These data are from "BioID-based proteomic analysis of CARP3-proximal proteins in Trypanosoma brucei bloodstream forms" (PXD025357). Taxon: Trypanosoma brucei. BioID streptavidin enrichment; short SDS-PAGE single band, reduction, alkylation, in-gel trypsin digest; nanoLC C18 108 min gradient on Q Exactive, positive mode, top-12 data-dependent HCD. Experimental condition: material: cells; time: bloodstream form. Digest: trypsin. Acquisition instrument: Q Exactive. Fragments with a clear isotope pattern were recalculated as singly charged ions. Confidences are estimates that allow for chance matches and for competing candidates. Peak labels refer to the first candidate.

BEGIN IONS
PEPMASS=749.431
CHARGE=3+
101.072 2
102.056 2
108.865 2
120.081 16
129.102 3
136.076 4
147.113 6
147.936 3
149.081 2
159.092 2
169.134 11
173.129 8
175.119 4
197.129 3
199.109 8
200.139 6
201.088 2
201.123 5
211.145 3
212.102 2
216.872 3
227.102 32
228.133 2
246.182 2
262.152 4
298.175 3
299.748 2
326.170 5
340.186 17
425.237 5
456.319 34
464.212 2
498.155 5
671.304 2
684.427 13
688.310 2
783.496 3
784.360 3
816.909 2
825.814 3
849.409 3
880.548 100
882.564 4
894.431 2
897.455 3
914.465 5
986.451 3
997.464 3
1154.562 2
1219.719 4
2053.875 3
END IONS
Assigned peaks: {"y1+ +K": 147.113, "y2+ +V": 246.182, "y4+ +PL": 456.319, "y6+ +EV": 684.427, "y7+ +V": 783.496, "y8+ +P": 880.548, "y11+ +PEI": 1219.719, "b6+": 688.310, "b8+ +LL": 914.465, "y1-H2O+": 129.102, "b7-NH3+": 784.360, "b8-NH3+": 897.455, "int PV-CO": 169.134, "int PV": 197.129, "int PE-CO": 199.109, "int LP": 211.145, "int PE": 227.102, "int PVE": 326.170, "int LPE": 340.186, "int PVEV": 425.237, "Q immonium": 101.072, "E immonium": 102.056, "W immonium": 159.092}
Best hit: SNATQWLLLPEIPVEVPLVK - high
Mods: none
Intensity explained: 72%
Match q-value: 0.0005
Taxon: Trypanosoma brucei
Precursor neutral mass: 2245.271 Da
Residues whose order the peaks leave open: S1-W6, P10-I12, E15-V16, P17-L18